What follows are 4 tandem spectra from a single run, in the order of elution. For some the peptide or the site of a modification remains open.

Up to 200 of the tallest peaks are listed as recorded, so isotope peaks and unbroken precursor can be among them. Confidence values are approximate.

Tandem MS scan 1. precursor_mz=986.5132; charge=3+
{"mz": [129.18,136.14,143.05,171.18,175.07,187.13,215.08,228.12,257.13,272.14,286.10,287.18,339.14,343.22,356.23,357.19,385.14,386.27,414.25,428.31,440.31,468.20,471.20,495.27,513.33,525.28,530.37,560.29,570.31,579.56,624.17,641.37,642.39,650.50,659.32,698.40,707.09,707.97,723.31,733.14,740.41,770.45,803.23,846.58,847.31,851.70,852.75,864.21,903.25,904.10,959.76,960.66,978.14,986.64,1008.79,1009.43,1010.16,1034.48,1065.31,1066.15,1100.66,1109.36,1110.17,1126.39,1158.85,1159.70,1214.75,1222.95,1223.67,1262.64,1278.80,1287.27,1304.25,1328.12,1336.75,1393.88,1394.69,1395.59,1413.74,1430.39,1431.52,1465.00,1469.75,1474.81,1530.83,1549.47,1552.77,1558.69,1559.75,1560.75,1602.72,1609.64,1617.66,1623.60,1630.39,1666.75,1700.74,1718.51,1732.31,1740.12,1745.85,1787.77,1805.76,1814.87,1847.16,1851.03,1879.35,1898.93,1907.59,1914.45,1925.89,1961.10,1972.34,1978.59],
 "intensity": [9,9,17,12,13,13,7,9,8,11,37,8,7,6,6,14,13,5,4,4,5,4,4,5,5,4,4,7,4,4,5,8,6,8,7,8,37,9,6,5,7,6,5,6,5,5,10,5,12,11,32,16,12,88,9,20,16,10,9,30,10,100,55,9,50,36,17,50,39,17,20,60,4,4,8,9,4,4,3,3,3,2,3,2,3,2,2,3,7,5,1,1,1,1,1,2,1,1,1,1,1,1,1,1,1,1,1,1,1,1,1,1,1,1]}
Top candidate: GIDVQQVSLVINYDLPTN[+0.9840]RENYIHR, probability 0.45 / GIDVQQVSLVINYDLPTNREN[+0.9840]YIHR, probability 0.25 / GIDVQQVSLVIN[+0.9840]YDLPTNRENYIHR, probability 0.15
Explained peaks for the first candidate:
- imm Y, 136.14
- a2, 143.05
- b2, 171.18
- y1, 175.07
- b5^2, 257.13
- b3, 286.10
- a4, 357.19
- b4, 385.14
- b5-H2O, 495.27
- b5, 513.33
- y4-H2O, 570.31
- b6-NH3, 624.17
- b6, 641.37
- b7-NH3, 723.31
- b7, 740.41
- y13^2, 846.58
- y21-H2O^3 or y21-NH3^3, 852.75
- y14^2, 903.25
- y15^2, 959.76
- y16^2, 1009.43
- y17^2, 1066.15
- y18-H2O^2, 1100.66
- y18^2, 1109.36
- y19^2, 1158.85
- y20^2, 1222.95
- y21^2, 1287.27
- y22^2, 1336.75
- y23^2, 1393.88
- y11, 1413.74
- y14, 1805.76

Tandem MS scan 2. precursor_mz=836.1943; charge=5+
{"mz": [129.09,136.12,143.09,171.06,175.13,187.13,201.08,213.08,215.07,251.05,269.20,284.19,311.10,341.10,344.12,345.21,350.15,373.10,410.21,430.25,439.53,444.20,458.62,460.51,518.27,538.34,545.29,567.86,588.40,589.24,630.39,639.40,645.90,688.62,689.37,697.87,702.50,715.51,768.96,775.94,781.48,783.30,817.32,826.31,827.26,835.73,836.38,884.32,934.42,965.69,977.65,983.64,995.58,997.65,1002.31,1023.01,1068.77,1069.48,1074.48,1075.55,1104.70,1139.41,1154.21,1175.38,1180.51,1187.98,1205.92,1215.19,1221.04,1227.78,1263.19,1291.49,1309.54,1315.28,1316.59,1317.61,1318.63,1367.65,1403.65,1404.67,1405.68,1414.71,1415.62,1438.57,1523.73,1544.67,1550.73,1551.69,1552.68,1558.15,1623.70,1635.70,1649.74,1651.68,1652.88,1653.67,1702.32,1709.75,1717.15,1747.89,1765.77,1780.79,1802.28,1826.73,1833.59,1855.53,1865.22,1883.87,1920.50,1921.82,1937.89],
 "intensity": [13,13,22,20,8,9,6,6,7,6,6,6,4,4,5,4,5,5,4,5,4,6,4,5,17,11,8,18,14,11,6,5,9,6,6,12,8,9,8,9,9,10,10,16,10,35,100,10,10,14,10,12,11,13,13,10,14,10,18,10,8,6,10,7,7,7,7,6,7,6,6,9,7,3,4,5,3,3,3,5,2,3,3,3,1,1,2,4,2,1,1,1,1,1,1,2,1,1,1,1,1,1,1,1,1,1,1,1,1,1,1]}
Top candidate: VASGEAGGITQHIGAYHVETDN[+0.9840]GM[+15.9949]ITFLDTPGHAAFTSMR, probability 0.70
Explained peaks:
- imm Y, 136.12
- a2, 143.09
- b2, 171.06
- y1, 175.13
- b5, 444.20
- y11^2, 588.40
- y12^2, 645.90
- y13^2, 702.50
- y14^2, 775.94
- y7, 783.30
- y15^2 or b10-NH3, 826.31
- y9, 977.65
- y29^3, 1069.48
- y10, 1074.48
- y10 13C, 1075.55
- y11, 1175.38
- y22^2, 1215.19
- b38^3, 1291.49
- y13, 1403.65
- y25^2, 1414.71
- y14, 1550.73
- b17, 1649.74
- y15, 1651.68
- y15 13C, 1652.88
- y16-NH3, 1747.89
- y32-H2O^2, 1765.77

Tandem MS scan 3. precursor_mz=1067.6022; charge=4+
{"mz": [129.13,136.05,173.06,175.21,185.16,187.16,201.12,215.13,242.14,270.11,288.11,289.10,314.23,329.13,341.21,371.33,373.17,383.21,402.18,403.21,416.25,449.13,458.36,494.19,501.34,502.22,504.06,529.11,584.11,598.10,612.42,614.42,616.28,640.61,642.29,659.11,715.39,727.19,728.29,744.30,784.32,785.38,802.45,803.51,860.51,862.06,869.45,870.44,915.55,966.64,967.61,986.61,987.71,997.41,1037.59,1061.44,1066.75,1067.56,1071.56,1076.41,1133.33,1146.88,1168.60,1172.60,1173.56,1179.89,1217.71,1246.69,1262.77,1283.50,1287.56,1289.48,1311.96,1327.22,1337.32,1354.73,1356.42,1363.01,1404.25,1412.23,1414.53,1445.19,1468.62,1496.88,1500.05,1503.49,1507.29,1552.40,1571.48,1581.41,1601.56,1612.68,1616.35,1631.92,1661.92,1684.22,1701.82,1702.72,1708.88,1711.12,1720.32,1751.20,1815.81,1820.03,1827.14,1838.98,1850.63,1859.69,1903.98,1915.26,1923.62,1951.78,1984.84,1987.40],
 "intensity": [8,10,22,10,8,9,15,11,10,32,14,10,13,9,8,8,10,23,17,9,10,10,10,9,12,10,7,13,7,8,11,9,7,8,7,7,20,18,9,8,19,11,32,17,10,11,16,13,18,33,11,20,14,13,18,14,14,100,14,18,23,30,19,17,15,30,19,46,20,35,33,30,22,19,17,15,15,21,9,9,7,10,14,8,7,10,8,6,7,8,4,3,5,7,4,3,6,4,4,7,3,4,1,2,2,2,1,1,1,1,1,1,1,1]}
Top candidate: no confident match

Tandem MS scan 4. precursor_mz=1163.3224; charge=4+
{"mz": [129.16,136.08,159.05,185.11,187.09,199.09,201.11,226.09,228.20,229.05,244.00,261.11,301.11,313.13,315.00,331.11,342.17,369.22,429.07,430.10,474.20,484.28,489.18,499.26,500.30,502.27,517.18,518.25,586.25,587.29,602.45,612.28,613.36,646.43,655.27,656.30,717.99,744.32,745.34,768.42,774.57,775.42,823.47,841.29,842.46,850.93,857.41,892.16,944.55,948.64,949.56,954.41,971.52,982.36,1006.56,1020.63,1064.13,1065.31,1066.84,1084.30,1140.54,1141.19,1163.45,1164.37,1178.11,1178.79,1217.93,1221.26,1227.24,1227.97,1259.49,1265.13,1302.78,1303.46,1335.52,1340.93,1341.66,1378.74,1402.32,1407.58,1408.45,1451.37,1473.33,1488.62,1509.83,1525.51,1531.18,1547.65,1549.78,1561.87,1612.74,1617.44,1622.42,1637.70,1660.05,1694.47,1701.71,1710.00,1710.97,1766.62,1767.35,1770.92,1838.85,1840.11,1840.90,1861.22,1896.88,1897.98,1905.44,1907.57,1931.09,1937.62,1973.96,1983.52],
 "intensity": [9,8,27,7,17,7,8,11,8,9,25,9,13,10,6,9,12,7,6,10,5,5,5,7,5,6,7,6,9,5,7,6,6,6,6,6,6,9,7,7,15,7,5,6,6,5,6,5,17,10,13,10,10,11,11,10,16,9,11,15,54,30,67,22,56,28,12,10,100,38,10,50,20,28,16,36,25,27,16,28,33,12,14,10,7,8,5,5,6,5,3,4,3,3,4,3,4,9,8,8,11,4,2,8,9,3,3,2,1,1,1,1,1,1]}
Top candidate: SVNESLNNLFITEEDYQALRTSIDAYDNFDNISLAQRLEK selected as M+1, probability 0.65 / SVNESLNNLFITEEDYQ[+0.9840]ALRTSIDAYDNFDNISLAQRLEK, probability 0.05 / SVNESLNNLFITEEDYQALRTSIDAYDNFDN[+0.9840]ISLAQRLEK, probability 0.05
Explained peaks for the first candidate:
- y1-H2O, 129.16
- imm Y, 136.08
- a2, 159.05
- b2, 187.09
- b3, 301.11
- b4, 430.10
- a5, 489.18
- b5-H2O, 499.26
- b5, 517.18
- y10^2, 586.25
- b6-H2O, 612.28
- y5-NH3, 656.30
- b7 or y6, 744.32
- y13^2, 774.57
- b8-NH3, 841.29
- y7, 857.41
- y8, 944.55
- b9-NH3, 954.41
- b9, 971.52
- y25^3, 982.36
- y17^2, 1006.56
- y26^3, 1020.63
- y29^3, 1140.54
- y30^3, 1178.11
- y31^3, 1227.24
- y32^3, 1265.13
- y33^3, 1302.78
- y34^3, 1340.93
- y35^3, 1378.74
- y36^3, 1407.58
- y38^3, 1488.62
- y13, 1547.65
- y29^2, 1710.00
- y30^2, 1766.62
- y31^2, 1840.11

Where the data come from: Digestion: trypsin. Mass spectrometer Orbitrap Fusion, fragmentation HCD. Fragment m/z values are accurate only to about 0.5.